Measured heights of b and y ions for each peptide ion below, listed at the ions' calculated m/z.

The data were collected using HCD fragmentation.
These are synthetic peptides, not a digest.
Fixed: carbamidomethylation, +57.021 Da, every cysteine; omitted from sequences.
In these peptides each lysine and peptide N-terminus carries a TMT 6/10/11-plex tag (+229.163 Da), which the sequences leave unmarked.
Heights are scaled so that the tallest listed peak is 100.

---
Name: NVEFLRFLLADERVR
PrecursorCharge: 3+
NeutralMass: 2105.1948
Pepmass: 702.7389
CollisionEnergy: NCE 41
mz: [1118.6317,971.5632,966.5489,882.0018,858.4792,838.9641,832.4766,774.4428,767.9463,745.3951,719.3926,716.9293,681.4108,624.8687,572.3242,568.3267,559.8195,559.3311,494.7925,486.2853,443.2816,430.2885,429.7432,344.2131,280.1692,274.1874,215.6479,175.1190]
i: [9,21,11,9,5,11,14,54,2,6,50,9,13,13,77,7,7,34,30,4,34,10,2,45,19,33,5,100]
assignment: ["y9+","y8+","b14++","y14++","y7+","b12++","b5+","b11++","y12++","y6+","b4+","b10++","b9++","b8++","b3+","b7++","y9++","y4+","b6++","y8++","b2+","y3+","y7++","b1+","y4++","y2+","y3++","y1+"]

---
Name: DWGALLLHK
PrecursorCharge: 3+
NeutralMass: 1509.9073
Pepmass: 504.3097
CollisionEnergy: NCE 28
mz: [998.5872,885.5032,772.4191,739.5027,659.3350,626.4187,588.2979,583.8660,568.3267,513.3347,426.7971,376.2757,370.2550,345.1971,313.7130,257.1710]
i: [9,18,24,2,13,13,2,2,6,61,4,39,13,3,39,100]
assignment: ["b7+","b6+","b5+","y4+","b4+","y3+","b3+","y8++","b8++","y2+","y5++","y1+","y4++","b1+","y3++","y2++"]

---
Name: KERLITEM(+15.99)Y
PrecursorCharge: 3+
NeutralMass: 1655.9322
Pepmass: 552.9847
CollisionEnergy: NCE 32
mz: [738.4365,664.9188,600.3975,549.8736,493.3316,436.7896,358.7390,329.1166,182.0812]
i: [21,100,13,8,2,4,1,6,18]
assignment: ["b8++","b7++","b6++","b5++","b4++","b3++","b2++","y2+","y1+"]

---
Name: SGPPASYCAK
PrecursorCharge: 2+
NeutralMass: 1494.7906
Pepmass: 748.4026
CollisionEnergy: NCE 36
mz: [1179.6029,1122.5815,1120.5294,1025.5287,857.4388,726.3984,639.3663,607.3435,561.7944,471.2765,447.3128,376.2757,374.2237,317.2022]
i: [65,61,23,62,73,25,21,49,100,21,31,62,73,58]
assignment: ["y9+","y8+","b9+","y7+","y5+","b6+","b5+","y3+","y8++","b3+","y2+","y1+","b2+","b1+"]